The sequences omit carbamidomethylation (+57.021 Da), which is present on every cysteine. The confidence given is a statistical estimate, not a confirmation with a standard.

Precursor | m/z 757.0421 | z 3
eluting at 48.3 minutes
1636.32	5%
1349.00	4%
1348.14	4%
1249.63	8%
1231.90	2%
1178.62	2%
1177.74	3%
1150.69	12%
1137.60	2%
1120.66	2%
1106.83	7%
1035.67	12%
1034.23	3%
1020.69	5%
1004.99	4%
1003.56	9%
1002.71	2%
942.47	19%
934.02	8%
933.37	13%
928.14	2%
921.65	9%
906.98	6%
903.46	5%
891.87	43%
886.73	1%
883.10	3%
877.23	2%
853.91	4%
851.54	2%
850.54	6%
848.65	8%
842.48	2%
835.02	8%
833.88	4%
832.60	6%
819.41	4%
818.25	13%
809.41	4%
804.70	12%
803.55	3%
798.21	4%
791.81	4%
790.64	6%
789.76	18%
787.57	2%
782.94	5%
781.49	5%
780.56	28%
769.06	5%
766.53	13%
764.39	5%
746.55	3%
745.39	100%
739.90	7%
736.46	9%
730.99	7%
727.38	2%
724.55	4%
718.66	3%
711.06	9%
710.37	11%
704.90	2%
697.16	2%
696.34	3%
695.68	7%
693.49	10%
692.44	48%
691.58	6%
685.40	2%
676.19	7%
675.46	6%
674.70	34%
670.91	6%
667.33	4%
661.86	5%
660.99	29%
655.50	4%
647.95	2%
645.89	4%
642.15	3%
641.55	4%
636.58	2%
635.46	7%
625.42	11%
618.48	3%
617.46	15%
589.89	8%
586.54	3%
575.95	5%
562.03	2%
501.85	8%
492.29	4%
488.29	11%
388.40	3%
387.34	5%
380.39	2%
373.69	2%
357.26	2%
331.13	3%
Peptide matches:
1. ELVDEHGADALVVASAGFTPDR	0.99
Modifications: none | Calculated monoisotopic mass: 2268.1022 Da | Mass error: +1.0 ppm | Observed mass: 2268.104 Da | Residues whose order the peaks leave open: E1-D4, H6-G7, A8-L11, S15-A16, P20-R22
Labelled peaks: 387.34 y3 +PDR, 488.29 y4 +T, 635.46 y5 +F, 692.44 y6 +G, 850.54 y8 +SA, 921.65 y9 +A, 1020.69 y10 +V, 906.98 y18 2+, 586.54 b5, 780.56 b7 +HG, 1150.69 b11, 575.95 b11 2+, 1249.63 b12 +V, 625.42 b12 2+, 674.70 b13 2+ +V, 789.76 b16 2+ +ASA, 818.25 b17 2+ +G, 891.87 b18 2+ +F, 832.60 y8-H2O, 1003.56 y10-NH3, 736.46 y15-H2O 2+, 933.37 b19-H2O 2+, 710.37 y14 2+ or b14 2+, 636.58 y5 13C, 693.49 y6 13C, 781.49 b7 13C

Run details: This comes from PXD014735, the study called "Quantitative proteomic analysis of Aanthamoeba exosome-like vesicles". The sample was obtained from Acanthamoeba castellanii. Experimental condition: strain: ATCC 30010; material: extracellular vesicles from culture supernatant; medium: PYG medium (proteose peptone yeast extract glucose); extract: exosome-like vesicle protein, trypsin digest, desalted. Enzyme used for proteolysis: trypsin. The mass spectrometer used was LTQ Orbitrap, with CID as the fragmentation method. Low-resolution MS/MS; allow 0.5 m/z on fragment masses.